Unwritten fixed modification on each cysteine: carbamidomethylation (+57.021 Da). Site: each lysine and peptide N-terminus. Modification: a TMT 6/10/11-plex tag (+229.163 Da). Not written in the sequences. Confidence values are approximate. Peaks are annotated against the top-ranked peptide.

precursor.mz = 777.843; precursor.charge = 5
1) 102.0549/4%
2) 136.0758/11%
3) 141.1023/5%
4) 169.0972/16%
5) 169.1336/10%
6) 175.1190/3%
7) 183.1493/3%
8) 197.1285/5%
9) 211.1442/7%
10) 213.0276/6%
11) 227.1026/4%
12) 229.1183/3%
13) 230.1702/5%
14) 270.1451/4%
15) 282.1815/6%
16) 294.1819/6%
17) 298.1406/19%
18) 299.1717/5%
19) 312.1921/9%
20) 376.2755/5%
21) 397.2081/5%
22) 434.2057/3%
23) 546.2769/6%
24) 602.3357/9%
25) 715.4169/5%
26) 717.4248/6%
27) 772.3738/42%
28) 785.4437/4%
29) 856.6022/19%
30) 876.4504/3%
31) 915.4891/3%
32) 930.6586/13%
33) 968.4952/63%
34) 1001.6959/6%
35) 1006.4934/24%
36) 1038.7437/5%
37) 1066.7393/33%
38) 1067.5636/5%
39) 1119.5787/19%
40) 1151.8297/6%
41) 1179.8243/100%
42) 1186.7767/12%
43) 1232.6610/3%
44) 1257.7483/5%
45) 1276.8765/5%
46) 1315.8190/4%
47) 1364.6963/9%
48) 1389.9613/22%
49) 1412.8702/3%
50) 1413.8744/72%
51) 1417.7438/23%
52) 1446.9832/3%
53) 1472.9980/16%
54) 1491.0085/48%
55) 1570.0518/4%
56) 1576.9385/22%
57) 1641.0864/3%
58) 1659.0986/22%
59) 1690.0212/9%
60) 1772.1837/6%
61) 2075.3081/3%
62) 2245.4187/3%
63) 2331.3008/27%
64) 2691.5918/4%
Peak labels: 1179.8243: b7; 968.4952: y8; 1491.0085: b10; 772.3738: y6; 1066.7393: b6; 1659.0986: b12; 1389.9613: b9; 298.1406: int EPA; 856.6022: b4; 169.0972: int PA; 1472.9980: b10-H2O; 136.0758: imm Y; 169.1336: int VP-CO; 1364.6963: y12; 312.1921: int PLT; 211.1442: int PL; 1772.1837: b13; 282.1815: int PAI; 546.2769: y4; 294.1819: int PVP; 1151.8297: a7; 141.1023: int PA-CO; 197.1285: int VP; 1067.5636: y9; 230.1702: intact tag; 1038.7437: a6; 1276.8765: b8; 397.2081: int PAEV; 270.1451: int TPA; 102.0549: imm E; 227.1026: int EP; 1570.0518: b11-H2O; 175.1190: y1; 2075.3081: b16-H2O; 183.1493: int PL-CO; 2245.4187: b18-H2O; 1641.0864: b12-H2O; 229.1183: int VE
Matches:
* KLGVPLLPLTPAIYTGAVEEPAEVPVPEQGWR (90%)
Formula: C176[13C]8H292N40[15N]2O49; Cleavages seen: 14 of 31; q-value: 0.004; Protein's organism: Homo sapiens; Precursor neutral mass: 3884.179 Da; Order not shown by the fragments: K1-V4, P5-L6, P11-A12, Y14-E20, P21-E23, P25-V26, P27-E28, Q29-W31

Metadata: Organism: Homo sapiens. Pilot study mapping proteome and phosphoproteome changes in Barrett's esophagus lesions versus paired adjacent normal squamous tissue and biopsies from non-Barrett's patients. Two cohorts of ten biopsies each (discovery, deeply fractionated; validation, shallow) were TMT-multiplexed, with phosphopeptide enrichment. Conditions of this sample: material: esophageal biopsy; multiplexed: Barrett's esophagus, paired adjacent normal and non-Barrett's control biopsies. Proteolysis was carried out with trypsin. Acquisition was done on Q Exactive HF-X. Fragment peaks have been charge-reduced to 1+ wherever their charge could be determined.